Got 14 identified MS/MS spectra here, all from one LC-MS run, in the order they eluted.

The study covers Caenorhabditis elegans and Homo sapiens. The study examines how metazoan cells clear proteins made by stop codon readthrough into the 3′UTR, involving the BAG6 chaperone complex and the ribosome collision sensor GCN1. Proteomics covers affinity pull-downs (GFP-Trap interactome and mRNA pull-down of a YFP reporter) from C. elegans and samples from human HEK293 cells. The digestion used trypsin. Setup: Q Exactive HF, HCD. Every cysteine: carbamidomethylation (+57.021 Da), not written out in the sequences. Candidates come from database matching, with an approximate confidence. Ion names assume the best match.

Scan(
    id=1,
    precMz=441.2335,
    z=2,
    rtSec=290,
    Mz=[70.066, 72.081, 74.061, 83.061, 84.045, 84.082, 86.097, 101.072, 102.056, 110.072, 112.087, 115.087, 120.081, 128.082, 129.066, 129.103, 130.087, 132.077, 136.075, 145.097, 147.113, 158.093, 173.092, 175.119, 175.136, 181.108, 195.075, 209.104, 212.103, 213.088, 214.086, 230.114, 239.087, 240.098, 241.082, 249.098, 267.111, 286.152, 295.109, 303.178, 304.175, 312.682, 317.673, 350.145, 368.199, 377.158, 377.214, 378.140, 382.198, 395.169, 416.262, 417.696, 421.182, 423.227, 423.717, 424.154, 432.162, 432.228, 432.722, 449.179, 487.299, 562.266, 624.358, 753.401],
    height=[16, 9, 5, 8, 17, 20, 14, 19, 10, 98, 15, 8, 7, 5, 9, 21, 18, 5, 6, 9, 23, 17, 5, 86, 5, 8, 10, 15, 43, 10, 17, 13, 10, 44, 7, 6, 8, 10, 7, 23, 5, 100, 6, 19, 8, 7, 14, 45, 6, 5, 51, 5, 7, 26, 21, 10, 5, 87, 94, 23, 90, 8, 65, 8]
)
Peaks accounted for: immonium E-H2O = 84.045; immonium L/I = 86.097; a1 = 101.072; immonium E = 102.056; immonium H = 110.072; immonium R-NH3 = 112.087; y1-NH3 = 158.093; y1 = 175.119; internal HA-CO = 181.108; internal HA = 209.104; a2 = 230.114; b2-H2O = 240.098; b2-NH3 = 241.082; internal EH-H2O = 249.098; internal EH = 267.111; y2-NH3 = 286.152; y2 = 303.178; y5^2+ = 312.682; y6-H2O^2+ = 368.199; b3-H2O = 377.158; b3-NH3 = 378.140; b3 = 395.169; y3 = 416.262; precursor-H2O^2+ = 432.228; precursor-NH3^2+ = 432.722; b4-NH3 = 449.179; y4 = 487.299; b5-NH3 = 562.266; y5 = 624.358; y6 = 753.401
Possible identities:
1. QEHALQR (99%)

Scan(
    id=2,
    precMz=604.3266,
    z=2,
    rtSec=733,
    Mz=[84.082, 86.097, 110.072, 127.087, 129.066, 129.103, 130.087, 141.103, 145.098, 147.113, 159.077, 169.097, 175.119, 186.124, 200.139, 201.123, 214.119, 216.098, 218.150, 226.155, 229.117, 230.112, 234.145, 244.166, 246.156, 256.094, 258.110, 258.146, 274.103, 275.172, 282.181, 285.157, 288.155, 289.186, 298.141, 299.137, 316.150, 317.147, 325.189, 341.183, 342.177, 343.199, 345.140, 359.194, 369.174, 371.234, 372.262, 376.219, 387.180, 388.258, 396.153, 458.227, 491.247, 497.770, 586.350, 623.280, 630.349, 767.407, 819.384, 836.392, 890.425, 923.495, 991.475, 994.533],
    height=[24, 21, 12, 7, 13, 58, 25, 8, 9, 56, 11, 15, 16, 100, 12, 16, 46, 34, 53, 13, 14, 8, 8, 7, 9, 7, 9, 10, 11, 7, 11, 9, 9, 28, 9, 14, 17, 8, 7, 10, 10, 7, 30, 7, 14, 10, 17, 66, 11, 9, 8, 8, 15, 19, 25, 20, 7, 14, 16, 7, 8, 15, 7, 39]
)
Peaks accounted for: immonium K-NH3 = 84.082; immonium H = 110.072; y1-H2O = 129.103; y1-NH3 = 130.087; y1 = 147.113; a2 = 186.124; b2 = 214.119; b3 = 285.157; b4 = 342.177; y3 = 372.262; internal HEE = 396.153; y9^2+ = 497.770; y5 = 630.349; y6 = 767.407; b8 = 836.392; y8 = 923.495; y9 = 994.533
Possible identities:
1. NVAGVHEEPKK (99%)

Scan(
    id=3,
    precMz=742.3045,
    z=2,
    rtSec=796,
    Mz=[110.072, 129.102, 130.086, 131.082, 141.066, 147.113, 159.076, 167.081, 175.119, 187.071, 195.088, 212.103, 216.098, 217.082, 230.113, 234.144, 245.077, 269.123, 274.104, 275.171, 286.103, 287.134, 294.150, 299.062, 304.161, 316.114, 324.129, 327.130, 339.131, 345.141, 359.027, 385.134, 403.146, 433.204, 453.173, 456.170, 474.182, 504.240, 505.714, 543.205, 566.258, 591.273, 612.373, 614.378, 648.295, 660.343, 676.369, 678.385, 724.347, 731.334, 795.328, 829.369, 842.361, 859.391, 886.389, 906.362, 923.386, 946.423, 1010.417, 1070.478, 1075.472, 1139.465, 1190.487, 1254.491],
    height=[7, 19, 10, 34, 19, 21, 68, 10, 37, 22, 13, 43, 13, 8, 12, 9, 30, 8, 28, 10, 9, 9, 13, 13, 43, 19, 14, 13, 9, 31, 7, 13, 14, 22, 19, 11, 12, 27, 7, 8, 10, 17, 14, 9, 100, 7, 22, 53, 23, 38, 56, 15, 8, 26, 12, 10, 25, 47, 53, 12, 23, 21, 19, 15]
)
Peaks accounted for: a2 = 131.082; b2-H2O = 141.066; b2 = 159.076; y1 = 175.119; internal AD = 187.071; b3-H2O = 212.103; internal SQ = 216.098; internal ES = 217.082; b3 = 230.113; internal DE = 245.077; internal SAD = 274.104; y2-NH3 = 287.134; y2 = 304.161; internal ADE = 316.114; b4-H2O = 327.130; b4 = 345.141; internal SADE = 403.146; y3 = 433.204; b5-H2O = 456.170; b5 = 474.182; y4 = 504.240; y9^2+ = 505.714; b6-H2O = 543.205; y5 = 591.273; y6 = 648.295; y7-CH4SO = 731.334; y7 = 795.328; y8-CH4SO = 859.391; y8-NH3 = 906.362; y8 = 923.386; y9-CH4SO = 946.423; y9 = 1010.417; y10-CH4SO = 1075.472; y10 = 1139.465; y11-CH4SO = 1190.487; y11 = 1254.491
Possible identities:
1. ASADESQM(+15.99)GSAEER (99%)

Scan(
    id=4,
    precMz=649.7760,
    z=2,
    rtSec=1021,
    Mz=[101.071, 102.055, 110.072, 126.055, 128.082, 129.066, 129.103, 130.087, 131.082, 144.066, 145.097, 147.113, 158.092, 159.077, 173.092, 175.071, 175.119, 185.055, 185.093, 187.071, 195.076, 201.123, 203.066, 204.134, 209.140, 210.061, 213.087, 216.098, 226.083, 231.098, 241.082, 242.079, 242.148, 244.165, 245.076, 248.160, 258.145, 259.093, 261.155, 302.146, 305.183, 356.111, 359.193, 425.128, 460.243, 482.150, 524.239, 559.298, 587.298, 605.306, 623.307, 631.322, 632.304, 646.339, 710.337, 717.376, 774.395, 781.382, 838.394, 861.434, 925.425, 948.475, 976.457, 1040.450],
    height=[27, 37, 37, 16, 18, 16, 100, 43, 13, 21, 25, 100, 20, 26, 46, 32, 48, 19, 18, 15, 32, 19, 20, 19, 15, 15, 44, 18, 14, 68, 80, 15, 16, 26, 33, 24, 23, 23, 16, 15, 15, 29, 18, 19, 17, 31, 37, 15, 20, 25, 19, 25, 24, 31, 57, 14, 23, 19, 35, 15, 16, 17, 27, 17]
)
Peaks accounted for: a1 = 102.055; y1-H2O = 129.103; y1-NH3 = 130.087; y1 = 147.113; internal SGA = 216.098; a2 = 231.098; b2-H2O = 241.082; y2 = 248.160; internal ASV = 258.145; b2 = 259.093; b3-H2O = 356.111; y3-H2O = 359.193; y4-CH4SO = 460.243; y4 = 524.239; y5-H2O = 605.306; y5 = 623.307; y6-CH4SO = 646.339; y6 = 710.337; y7-CH4SO = 717.376; y8-CH4SO = 774.395; y7 = 781.382; y8 = 838.394; y9-CH4SO = 861.434; y9 = 925.425; y10-CH4SO = 976.457; y10 = 1040.450
Possible identities:
1. EEDSGASVM(+15.99)ETK (99%)

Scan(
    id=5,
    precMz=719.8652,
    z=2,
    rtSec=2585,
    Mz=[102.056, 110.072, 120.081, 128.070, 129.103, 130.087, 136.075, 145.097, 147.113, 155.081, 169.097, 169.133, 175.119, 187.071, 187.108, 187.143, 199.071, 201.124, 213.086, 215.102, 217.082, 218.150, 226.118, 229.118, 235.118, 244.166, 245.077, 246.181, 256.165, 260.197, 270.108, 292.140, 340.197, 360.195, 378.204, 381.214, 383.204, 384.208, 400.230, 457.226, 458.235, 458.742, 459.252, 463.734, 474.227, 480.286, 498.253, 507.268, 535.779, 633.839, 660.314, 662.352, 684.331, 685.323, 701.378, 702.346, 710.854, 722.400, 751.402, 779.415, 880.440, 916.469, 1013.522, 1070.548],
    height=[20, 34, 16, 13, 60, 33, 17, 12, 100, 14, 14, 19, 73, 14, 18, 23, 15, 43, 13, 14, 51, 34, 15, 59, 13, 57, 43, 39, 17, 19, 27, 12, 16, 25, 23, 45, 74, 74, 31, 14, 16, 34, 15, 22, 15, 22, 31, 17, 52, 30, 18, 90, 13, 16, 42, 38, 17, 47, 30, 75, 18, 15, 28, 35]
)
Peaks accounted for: immonium H = 110.072; y1 = 175.119; internal GPA = 226.118; b3 = 270.108; internal GPH = 292.140; y4-NH3 = 383.204; y4 = 400.230; y10^2+ = 458.742; y11^2+ = 507.268; y12^2+ = 535.779; y14^2+ = 633.839; b7 = 660.314; y15^2+ = 662.352; precursor-H2O^2+ = 710.854; y8 = 722.400; y9 = 779.415; y10 = 916.469; y11 = 1013.522; y12 = 1070.548
Possible identities:
1. DGPVGPHGPAGPAGPR (99%)

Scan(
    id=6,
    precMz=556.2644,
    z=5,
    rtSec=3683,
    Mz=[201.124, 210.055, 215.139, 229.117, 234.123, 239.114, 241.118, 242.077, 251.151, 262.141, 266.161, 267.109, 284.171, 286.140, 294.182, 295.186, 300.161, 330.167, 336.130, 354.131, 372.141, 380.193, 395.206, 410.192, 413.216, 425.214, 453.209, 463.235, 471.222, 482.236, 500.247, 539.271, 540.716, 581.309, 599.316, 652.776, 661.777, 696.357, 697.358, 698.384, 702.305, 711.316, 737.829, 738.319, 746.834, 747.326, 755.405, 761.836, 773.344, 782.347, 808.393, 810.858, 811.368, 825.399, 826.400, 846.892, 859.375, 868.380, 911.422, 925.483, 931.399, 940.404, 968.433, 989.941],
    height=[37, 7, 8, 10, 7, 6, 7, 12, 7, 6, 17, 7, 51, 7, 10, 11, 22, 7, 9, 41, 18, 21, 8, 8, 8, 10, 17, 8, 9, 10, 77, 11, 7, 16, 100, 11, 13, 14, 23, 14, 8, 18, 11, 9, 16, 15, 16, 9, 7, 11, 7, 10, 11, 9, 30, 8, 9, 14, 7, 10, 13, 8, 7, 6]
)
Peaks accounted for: b2 = 201.124; internal VE = 229.117; internal HT = 239.114; internal IH = 251.151; y2-H2O = 266.161; internal EH = 267.109; y2 = 284.171; y5^2+ = 300.161; b3 = 330.167; internal EIH = 380.193; y3-H2O = 395.206; y3 = 413.216; internal TDHV = 453.209; y4-H2O = 482.236; y4 = 500.247; y5-H2O = 581.309; y5 = 599.316; y6 = 698.384; y7 = 755.405; b13^2+ = 761.836; b14^2+ = 811.368; b15^2+ = 846.892; b18^2+ = 968.433
Possible identities:
1. TVEIHTETEETDHVAAGDSGVVSEHK (90%)

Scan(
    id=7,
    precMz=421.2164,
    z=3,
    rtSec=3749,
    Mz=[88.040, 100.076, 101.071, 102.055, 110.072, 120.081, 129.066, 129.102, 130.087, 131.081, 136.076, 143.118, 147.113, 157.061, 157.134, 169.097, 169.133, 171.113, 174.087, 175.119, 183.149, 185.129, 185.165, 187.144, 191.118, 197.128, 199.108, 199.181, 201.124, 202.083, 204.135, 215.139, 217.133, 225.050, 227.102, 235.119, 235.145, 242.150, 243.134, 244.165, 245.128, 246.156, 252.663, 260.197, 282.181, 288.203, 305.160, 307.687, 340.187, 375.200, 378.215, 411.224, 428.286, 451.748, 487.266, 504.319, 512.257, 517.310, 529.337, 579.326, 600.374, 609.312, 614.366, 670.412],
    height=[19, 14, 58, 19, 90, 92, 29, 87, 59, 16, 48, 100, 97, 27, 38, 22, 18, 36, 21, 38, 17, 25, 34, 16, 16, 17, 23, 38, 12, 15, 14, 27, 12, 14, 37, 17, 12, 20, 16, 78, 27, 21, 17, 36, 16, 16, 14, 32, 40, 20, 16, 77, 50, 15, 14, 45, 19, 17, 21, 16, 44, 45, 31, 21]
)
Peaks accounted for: immonium H = 110.072; immonium F = 120.081; y1-H2O = 129.102; y1-NH3 = 130.087; y1 = 147.113; a2 = 174.087; b2 = 202.083; y3^2+ = 204.135; y4^2+ = 252.663; y2 = 260.197; y6^2+ = 378.215; y7^2+ = 451.748; y8^2+ = 487.266; y4 = 504.319
Possible identities:
1. NSSAFNHPFIK (99%)

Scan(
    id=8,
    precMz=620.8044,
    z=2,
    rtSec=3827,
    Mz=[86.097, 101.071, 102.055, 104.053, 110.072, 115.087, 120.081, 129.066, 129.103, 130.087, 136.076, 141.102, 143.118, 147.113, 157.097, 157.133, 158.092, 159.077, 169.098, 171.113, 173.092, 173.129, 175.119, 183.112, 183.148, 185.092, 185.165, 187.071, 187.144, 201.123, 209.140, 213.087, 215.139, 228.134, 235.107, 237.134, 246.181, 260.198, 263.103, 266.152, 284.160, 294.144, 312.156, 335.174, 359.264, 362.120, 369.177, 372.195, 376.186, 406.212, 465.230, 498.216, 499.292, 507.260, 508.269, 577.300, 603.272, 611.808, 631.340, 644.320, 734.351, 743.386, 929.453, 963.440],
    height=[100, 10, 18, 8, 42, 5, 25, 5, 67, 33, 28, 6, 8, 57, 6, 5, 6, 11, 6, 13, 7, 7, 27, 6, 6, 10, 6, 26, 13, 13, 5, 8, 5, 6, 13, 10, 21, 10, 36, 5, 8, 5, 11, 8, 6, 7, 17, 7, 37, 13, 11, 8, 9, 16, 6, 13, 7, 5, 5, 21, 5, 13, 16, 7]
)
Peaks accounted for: immonium L/I = 86.097; immonium Q = 101.071; immonium E = 102.055; immonium M = 104.053; immonium H = 110.072; internal AG = 129.066; y1-H2O = 129.103; y1-NH3 = 130.087; internal IG-CO = 143.118; y1 = 147.113; internal GE-CO = 159.077; internal IG = 171.113; internal TA = 173.092; internal SI-CO = 173.129; internal SI-H2O = 183.112; internal GE = 187.071; internal SI = 201.123; internal VH-CO = 209.140; internal VH = 237.134; a3 = 284.160; b3-H2O = 294.144; b3 = 312.156; y3 = 335.174; b4 = 369.177; y7^2+ = 372.195; y4 = 406.212; y9^2+ = 465.230; b5 = 498.216; y5 = 507.260; y6 = 644.320; b7 = 734.351; y7 = 743.386; y9 = 929.453
Possible identities:
1. (-17.03)-QSIGEVHTAGMK (99%)

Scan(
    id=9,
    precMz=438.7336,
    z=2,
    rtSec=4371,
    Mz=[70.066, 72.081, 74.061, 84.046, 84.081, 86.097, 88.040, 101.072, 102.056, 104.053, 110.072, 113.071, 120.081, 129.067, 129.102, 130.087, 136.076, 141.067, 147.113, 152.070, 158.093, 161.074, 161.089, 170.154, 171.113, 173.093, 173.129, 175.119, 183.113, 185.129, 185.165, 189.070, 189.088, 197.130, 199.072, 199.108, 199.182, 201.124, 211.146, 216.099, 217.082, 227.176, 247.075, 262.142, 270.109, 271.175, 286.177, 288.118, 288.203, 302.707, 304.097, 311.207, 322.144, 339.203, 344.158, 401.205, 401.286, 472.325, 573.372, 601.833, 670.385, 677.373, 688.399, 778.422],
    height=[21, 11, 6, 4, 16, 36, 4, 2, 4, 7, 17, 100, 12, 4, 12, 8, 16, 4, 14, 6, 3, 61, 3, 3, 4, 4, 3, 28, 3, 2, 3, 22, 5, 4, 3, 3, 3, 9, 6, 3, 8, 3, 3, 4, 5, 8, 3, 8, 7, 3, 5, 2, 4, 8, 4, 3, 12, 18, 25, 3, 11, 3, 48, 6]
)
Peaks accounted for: immonium T = 74.061; immonium L/I = 86.097; immonium D = 88.040; immonium M = 104.053; y1-NH3 = 158.093; a2 = 161.074; internal TA = 173.093; y1 = 175.119; internal AL = 185.129; b2 = 189.070; internal DT-CO = 189.088; internal DT-H2O = 199.072; internal LL-CO = 199.182; internal DT = 217.082; internal LL = 227.176; internal MD = 247.075; internal DTA-H2O = 270.109; y2-NH3 = 271.175; internal TAL = 286.177; internal DTA = 288.118; y2 = 288.203; b3 = 304.097; internal DTAL = 401.205; y3 = 401.286; y4 = 472.325; y5 = 573.372; y6-H2O = 670.385; y6 = 688.399
Possible identities:
1. GMDTALLR (99%)

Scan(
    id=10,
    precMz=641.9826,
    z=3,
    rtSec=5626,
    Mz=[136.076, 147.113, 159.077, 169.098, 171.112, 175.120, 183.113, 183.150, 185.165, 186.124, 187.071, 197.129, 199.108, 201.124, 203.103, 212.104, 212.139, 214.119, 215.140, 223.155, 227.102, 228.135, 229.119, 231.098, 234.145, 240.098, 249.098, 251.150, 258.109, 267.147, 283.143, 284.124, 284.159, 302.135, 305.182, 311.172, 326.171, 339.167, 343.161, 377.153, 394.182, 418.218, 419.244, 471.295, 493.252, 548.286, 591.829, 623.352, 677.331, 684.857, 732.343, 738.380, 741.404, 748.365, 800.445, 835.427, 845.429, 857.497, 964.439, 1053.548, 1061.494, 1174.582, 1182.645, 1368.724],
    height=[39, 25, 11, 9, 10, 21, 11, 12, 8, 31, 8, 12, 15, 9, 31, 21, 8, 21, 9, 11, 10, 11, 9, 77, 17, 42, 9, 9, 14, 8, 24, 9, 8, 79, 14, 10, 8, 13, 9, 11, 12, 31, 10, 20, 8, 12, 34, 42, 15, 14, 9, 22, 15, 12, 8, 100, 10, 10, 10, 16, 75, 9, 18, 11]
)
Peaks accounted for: y1 = 175.120; b2-H2O = 240.098; b2 = 258.109; y5^2+ = 339.167; internal QQH = 394.182; y3 = 419.244; internal VQQH = 493.252; y4 = 548.286; y5 = 677.331; b6-H2O = 732.343; y6 = 748.365; b7-H2O = 845.429; y8 = 964.439; y9 = 1061.494; y10 = 1174.582
Possible identities:
1. EQVQQHIPESAEELMR (99%)

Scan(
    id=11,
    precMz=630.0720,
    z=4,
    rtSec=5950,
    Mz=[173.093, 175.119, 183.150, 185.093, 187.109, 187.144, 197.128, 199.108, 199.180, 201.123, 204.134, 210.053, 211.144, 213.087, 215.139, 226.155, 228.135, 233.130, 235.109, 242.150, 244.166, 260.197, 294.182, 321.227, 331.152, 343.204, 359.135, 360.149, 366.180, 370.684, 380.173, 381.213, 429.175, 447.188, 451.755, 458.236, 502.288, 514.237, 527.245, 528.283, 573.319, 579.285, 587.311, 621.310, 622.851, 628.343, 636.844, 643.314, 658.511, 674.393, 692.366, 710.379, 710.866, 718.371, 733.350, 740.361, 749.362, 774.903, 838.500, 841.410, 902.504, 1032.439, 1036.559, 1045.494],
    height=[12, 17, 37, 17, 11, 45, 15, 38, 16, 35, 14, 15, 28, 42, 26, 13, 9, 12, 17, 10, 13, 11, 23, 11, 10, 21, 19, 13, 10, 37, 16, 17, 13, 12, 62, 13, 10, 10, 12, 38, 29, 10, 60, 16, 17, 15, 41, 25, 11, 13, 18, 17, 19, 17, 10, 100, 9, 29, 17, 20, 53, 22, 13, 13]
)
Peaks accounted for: b2 = 226.155; y2 = 294.182; b3-H2O = 321.227; y6^2+ = 370.684; y3 = 381.213; internal PDFS = 447.188; y4 = 528.283; b10^2+ = 587.311; b11^2+ = 636.844; y5 = 643.314; b6 = 674.393; b12^2+ = 710.379; y6 = 740.361; b13^2+ = 774.903; y7 = 841.410; b9 = 1036.559
Possible identities:
1. KPIYTAPHQHVFEQTPDFSFK (99%)

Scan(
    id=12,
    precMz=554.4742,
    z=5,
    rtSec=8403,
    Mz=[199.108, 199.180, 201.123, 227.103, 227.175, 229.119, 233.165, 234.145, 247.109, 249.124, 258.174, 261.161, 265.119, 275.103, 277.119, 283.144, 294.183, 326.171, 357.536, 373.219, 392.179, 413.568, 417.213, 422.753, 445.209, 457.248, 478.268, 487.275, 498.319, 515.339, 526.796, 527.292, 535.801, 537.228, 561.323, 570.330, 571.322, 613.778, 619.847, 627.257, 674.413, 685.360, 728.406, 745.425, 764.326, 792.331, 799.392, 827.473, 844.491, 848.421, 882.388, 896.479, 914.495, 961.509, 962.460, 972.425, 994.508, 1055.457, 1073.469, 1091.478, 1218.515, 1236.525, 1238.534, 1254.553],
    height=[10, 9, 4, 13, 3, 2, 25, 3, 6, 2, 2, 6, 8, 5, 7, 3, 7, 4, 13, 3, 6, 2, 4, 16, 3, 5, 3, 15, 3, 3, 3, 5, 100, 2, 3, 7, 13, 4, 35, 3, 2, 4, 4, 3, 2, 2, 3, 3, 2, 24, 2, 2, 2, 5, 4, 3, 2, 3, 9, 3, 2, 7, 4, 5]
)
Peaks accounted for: internal EP-CO = 199.108; internal VT = 201.123; internal EP = 227.103; internal EV = 229.119; internal FE-CO = 249.124; y4^2+ = 258.174; a2 = 265.119; b2-H2O = 275.103; internal FE = 277.119; internal PEV = 326.171; y9^3+ = 357.536; y6^2+ = 373.219; y11^3+ = 413.568; y7^2+ = 422.753; b4-H2O = 445.209; y8-H2O^2+ = 478.268; y8^2+ = 487.275; y4-NH3 = 498.319; y4 = 515.339; y9-H2O^2+ = 526.796; y9-NH3^2+ = 527.292; y9^2+ = 535.801; y10^2+ = 571.322; y11^2+ = 619.847; y6-NH3 = 728.406; y6 = 745.425; y7-NH3 = 827.473; y7 = 844.491; b8-H2O = 972.425; b9-H2O = 1073.469; b9 = 1091.478; b10-H2O = 1236.525; b10 = 1254.553
Possible identities:
1. EYGLQFHDTYFEPAPEVTEALRR (90%)

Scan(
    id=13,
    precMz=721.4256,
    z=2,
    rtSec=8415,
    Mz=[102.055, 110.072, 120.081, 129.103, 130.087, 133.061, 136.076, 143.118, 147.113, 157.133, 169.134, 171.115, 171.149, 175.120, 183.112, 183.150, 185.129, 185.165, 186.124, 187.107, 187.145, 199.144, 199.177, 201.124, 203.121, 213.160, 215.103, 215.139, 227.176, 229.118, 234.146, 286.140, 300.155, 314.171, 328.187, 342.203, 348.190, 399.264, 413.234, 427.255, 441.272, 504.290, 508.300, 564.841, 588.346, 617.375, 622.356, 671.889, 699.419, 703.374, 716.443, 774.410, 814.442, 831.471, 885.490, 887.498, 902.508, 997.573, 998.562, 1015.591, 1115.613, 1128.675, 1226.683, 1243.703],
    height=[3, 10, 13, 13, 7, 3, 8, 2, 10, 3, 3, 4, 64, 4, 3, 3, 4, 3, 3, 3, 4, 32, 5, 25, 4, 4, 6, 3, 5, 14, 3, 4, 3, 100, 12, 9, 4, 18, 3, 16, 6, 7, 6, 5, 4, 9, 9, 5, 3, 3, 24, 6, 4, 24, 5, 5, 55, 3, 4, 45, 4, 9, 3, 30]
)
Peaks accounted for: y1-H2O = 129.103; y1-NH3 = 130.087; y1 = 147.113; internal LA-CO = 157.133; a2 = 171.149; internal LA = 185.129; internal VL-CO = 185.165; internal VD-CO = 187.107; b2 = 199.144; internal DI-CO = 201.124; internal VL = 213.160; internal VD = 215.103; internal IL = 227.176; internal DI = 229.118; y2 = 234.146; internal ADV = 286.140; internal LAD = 300.155; b3 = 314.171; internal VDI = 328.187; internal DIL = 342.203; y3 = 348.190; a4 = 399.264; b4 = 427.255; internal VDIL = 441.272; y4 = 504.290; y9^2+ = 508.300; y10^2+ = 564.841; y5 = 617.375; y11^2+ = 622.356; y12^2+ = 671.889; y6-NH3 = 699.419; y6 = 716.443; y7-NH3 = 814.442; y7 = 831.471; y8-NH3 = 885.490; y8 = 902.508; y9-H2O = 997.573; y9-NH3 = 998.562; y9 = 1015.591; y10 = 1128.675; y11-NH3 = 1226.683; y11 = 1243.703
Possible identities:
1. VVDILADVLRNSK (99%)

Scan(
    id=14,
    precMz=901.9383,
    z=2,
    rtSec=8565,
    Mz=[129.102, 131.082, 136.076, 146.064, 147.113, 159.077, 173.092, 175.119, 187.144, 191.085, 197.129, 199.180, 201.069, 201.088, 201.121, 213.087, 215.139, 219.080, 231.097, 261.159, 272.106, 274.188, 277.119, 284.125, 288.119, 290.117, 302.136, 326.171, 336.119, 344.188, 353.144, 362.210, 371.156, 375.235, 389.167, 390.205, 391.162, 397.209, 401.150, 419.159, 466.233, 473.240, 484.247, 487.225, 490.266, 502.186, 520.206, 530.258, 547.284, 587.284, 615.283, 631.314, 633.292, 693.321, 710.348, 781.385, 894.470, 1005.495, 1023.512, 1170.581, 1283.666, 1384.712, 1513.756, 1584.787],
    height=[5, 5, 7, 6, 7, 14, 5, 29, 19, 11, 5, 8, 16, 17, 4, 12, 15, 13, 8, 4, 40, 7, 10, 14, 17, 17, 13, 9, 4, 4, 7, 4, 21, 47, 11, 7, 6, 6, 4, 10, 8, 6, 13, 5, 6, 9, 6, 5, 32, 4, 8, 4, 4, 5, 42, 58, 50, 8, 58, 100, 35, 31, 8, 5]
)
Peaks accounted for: internal SA-CO = 131.082; immonium Y = 136.076; internal SA = 159.077; internal AE-CO = 173.092; y1 = 175.119; internal TL-CO = 187.144; a2 = 191.085; internal TL-H2O = 197.129; b2-H2O = 201.069; internal AE = 201.088; internal ET-H2O = 213.087; internal TL = 215.139; b2 = 219.080; internal ET = 231.097; internal LF = 261.159; b3-H2O = 272.106; y2 = 274.188; internal FE = 277.119; internal AET-H2O = 284.125; internal SAE = 288.119; b3 = 290.117; internal AET = 302.136; internal YGD = 336.119; internal TLF = 362.210; y3 = 375.235; internal SAET = 389.167; internal LFE = 390.205; a4 = 391.162; b4-H2O = 401.150; b4 = 419.159; y4-NH3 = 473.240; y4 = 490.266; b5 = 520.206; y5-NH3 = 530.258; y5 = 547.284; b6-H2O = 615.283; b6 = 633.292; y6-NH3 = 693.321; y6 = 710.348; y7 = 781.385; y8 = 894.470; y9-H2O = 1005.495; y9 = 1023.512; y10 = 1170.581; y11 = 1283.666; y12 = 1384.712; y13 = 1513.756; y14 = 1584.787
Possible identities:
1. MSAETLFELAYGDTVR (99%)